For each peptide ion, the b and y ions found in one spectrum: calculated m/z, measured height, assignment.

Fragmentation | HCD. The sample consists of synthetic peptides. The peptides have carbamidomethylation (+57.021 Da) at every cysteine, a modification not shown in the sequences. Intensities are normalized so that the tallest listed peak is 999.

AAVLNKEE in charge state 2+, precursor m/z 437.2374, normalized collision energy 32
143.0815 786 b2
148.0604 175 y1
242.1499 408 b3
277.1030 33 y2
316.6661 27 y5^2
355.2340 19 b4
366.2003 40 y6^2
405.1980 707 y3
519.2409 942 y4
632.3250 999 y5
726.4145 29 b7
731.3934 320 y6
802.4305 58 y7

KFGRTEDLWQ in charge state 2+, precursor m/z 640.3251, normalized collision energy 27
147.0764 803 y1
276.1707 38 b2
333.1557 366 y2
417.7089 61 b7^2
446.2398 45 y3
474.2509 184 b8^2
489.2932 27 b4
561.2667 11 y4
567.2905 999 b9^2
590.3409 10 b5
719.3835 63 b6
791.3570 8 y6
834.4105 302 b7
947.4945 478 b8
1004.4796 155 y8
1133.5739 513 b9
1151.5480 230 y9

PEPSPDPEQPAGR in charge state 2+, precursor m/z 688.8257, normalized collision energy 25
175.1190 2 y1
227.1026 179 b2
232.1404 3 y2
324.1554 8 b3
377.6957 11 y7^2
400.2303 39 y4
411.1874 62 b4
483.7356 169 y9^2
527.2516 22 y10^2
528.2889 14 y5
575.7780 999 y11^2
623.2672 80 b6
640.2993 43 y12^2
754.3842 202 y7
849.3625 5 b8
869.4112 9 y8
966.4639 143 y9
977.4211 14 b9
1053.4960 19 y10
1150.5487 199 y11
1279.5913 3 y12

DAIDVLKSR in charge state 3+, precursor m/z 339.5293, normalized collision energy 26
175.1190 127 y1
187.0713 189 b2
195.6266 23 y3^2
252.1686 96 y4^2
262.1510 149 y2
300.1554 43 b3
301.7029 271 y5^2
359.2163 937 y6^2
390.2459 309 y3
415.1823 11 b4
415.7584 999 y7^2
451.2769 169 y8^2
503.3300 421 y4
602.3984 201 y5
717.4254 315 y6

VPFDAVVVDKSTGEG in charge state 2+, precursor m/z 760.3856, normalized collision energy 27
197.1284 400 b2
205.0819 46 y2
262.1034 97 y3
344.1969 160 b3
347.1561 12 y7^2
363.1510 84 y4
450.1831 63 y5
459.2238 331 b4
530.2609 901 b5
578.2780 196 y6
629.3293 807 b6
629.8375 50 b12^2
658.3483 15 b13^2
662.3250 14 y13^2
693.3050 471 y7
710.8514 999 y14^2
722.8696 182 b14^2
728.3978 434 b7
792.3734 724 y8
827.4662 156 b8
891.4418 998 y9
942.4931 103 b9
990.5102 398 y10
1061.5474 229 y11
1070.5880 38 b10
1157.6201 57 b11
1176.5742 293 y12
1258.6677 25 b12
1315.6892 22 b13
1323.6427 288 y13
1420.6954 51 y14

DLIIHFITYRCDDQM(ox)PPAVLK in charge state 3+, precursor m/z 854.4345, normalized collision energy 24
147.1128 326 y1
229.1183 708 b2
260.1969 367 y2
342.2024 999 b3
455.2864 254 b4
592.3453 414 b5
624.4079 237 y6
739.4138 246 b6
831.9009 245 b13^2
911.9449 515 y15^2
969.4479 352 b15^2
985.4791 758 y16^2
1054.0087 994 y17^2
1102.0192 183 b18^2
1110.5507 329 y18^2
1151.5533 240 b19^2

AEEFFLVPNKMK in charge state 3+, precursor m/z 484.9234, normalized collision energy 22
147.1128 15 y1
201.0870 317 b2
278.1533 7 y2
309.1756 204 y5^2
330.1296 40 b3
358.7098 47 y6^2
406.2483 5 y3
415.2519 23 y7^2
477.1980 21 b4
488.7860 92 y8^2
520.2912 16 y4
562.3203 185 y9^2
617.3439 650 y5
624.2664 87 b5
626.8416 999 y10^2
691.3629 241 y11^2
716.4124 80 y6
737.3505 178 b6
829.4964 42 y7
836.4189 11 b7
976.5648 24 y8
1123.6333 2 y9

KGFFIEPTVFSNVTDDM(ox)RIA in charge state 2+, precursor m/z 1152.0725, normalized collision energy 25
333.1921 80 b3
480.2605 151 b4
506.2755 516 y4
593.3446 446 b5
621.3025 247 y5
722.3872 999 b6
736.3294 71 y6
791.3825 60 y14^2
837.3771 108 y7
1019.5560 217 b9
1050.4884 54 y9
1051.0066 83 b18^2
1059.5143 34 y18^2
1088.0250 151 y19^2
1107.5486 388 b19^2
1137.5205 97 y10
1166.6245 117 b10
1284.5889 129 y11
1581.7577 83 y14

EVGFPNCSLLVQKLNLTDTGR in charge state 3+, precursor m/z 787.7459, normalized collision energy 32
175.1190 62 y1
229.1183 282 b2
232.1404 42 y2
286.1397 435 b3
333.1881 515 y3
433.2082 58 b4
448.2150 95 y4
509.2880 67 y9^2
549.2627 212 y5
622.8515 60 y11^2
662.3468 132 y6
679.3936 71 y12^2
735.9355 41 y13^2
776.3897 332 y7
779.4516 87 y14^2
859.4669 157 y15^2
889.4738 348 y8
916.4883 138 y16^2
957.5113 61 b17^2
965.0148 999 y17^2
1017.5687 211 y9
1038.5490 31 y18^2
1067.0597 131 y19^2
1145.6273 299 y10
1244.6957 220 y11
1357.7798 151 y12
1470.8639 49 y13
1557.8959 40 y14
1717.9265 16 y15

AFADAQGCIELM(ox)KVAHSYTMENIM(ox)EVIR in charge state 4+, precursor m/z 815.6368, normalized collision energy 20
175.1190 143 y1
219.1128 735 b2
288.2030 77 y2
290.1499 208 b3
387.2714 46 y3
388.7204 81 y6^2
405.1768 145 b4
476.2140 94 b5
516.3140 122 y4
604.2725 66 b6
663.3494 323 y5
726.3365 69 b13^2
811.3893 542 b15^2
828.7046 62 b22^3
866.3993 119 b23^3
867.0844 55 y21^3
886.0916 224 y22^3
890.4764 93 y7
915.4111 67 b24^3
923.4348 112 b17^2
928.7778 287 y23^3
952.4568 349 y24^3
990.7991 484 y25^3
991.4481 799 b26^3
1014.4781 999 y26^3
1019.5190 122 y8
1185.5317 90 b21^2
1242.5532 95 b22^2

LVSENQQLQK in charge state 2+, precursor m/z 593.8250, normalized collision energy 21
147.1128 124 y1
213.1598 554 b2
275.1714 92 y2
300.1918 64 b3
379.7114 9 y6^2
388.2554 72 y3
429.2344 34 b4
444.2327 6 y7^2
487.7487 461 y8^2
516.3140 65 y4
537.2829 101 y9^2
543.2773 22 b5
644.3726 48 y5
671.3359 23 b6
758.4155 124 y6
799.3945 27 b7
887.4581 74 y7
912.4785 30 b8
974.4902 999 y8
1040.5371 50 b9
1073.5586 22 y9

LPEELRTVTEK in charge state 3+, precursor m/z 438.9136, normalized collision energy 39
147.1128 999 y1
211.1441 191 b2
276.1554 103 y2
377.2031 223 y3
423.7558 110 y7^2
488.2771 164 y8^2
552.7984 526 y9^2
601.3248 405 y10^2
846.5043 189 y7
975.5469 240 y8
1104.5895 303 y9